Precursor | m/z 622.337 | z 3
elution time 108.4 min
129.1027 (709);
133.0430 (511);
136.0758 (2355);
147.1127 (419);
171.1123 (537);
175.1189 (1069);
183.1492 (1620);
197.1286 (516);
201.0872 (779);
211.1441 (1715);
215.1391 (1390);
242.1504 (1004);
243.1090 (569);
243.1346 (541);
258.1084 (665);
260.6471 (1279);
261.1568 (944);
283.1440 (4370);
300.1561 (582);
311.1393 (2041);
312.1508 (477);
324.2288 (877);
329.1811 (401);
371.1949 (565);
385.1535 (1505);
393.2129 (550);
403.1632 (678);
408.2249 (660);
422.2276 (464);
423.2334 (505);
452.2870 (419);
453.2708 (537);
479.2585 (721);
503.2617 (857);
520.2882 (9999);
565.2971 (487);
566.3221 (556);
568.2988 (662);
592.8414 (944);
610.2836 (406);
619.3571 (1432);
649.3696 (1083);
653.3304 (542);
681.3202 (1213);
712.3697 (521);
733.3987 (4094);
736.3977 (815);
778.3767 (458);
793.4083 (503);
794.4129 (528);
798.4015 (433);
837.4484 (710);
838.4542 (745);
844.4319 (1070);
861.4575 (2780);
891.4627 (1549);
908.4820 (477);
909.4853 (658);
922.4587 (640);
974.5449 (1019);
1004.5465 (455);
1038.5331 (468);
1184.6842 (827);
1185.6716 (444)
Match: FYLGEAPLLQNVPTFR
Estimated confidence: almost certain
Mods: none
Bonds covered: 11 of 15
From protein: Circularly permuted type 2 ATP-grasp protein (F7D13_05980, A0ABX6EI33)
Position in protein: 333-348
Assigned peaks: 520.2882 [y4], 283.1440 [a2], 733.3987 [y6], 861.4575 [y7], 136.0758 [immonium Y], 311.1393 [b2], 211.1441 [PL internal], 183.1492 [PL-CO internal], 891.4627 [b8], 619.3571 [y5], 260.6471 [y4 2+], 681.3202 [b6], 844.4319 [y7-NH3], 175.1189 [y1], 974.5449 [y8], 242.1504 [LQ internal], 592.8414 [y10 2+], 324.2288 [PLL internal], 503.2617 [y4-NH3], 1184.6842 [y10], 201.0872 [EA internal], 479.2585 [y8-NH3 2+], 258.1084 [GEA internal], 300.1561 [LGE internal], 243.1090 [QN internal], 371.1949 [LGEA internal], 653.3304 [a6], 171.1123 [LG internal], 197.1286 [VP internal], 423.2334 [y3], 422.2276 [y7-H2O 2+], 778.3767 [b7], 1004.5465 [b9], 452.2870 [PLLQ internal], 610.2836 [b5]

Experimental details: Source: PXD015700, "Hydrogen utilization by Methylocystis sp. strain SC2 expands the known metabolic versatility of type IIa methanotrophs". The sample is from Methylocystis hydrogenophila. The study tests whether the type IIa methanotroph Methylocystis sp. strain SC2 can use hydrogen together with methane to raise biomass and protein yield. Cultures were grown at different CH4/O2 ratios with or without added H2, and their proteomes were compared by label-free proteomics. Conditions of this sample: strain: SC2; material: cells. Proteins were digested with trypsin. The instrument was Q Exactive.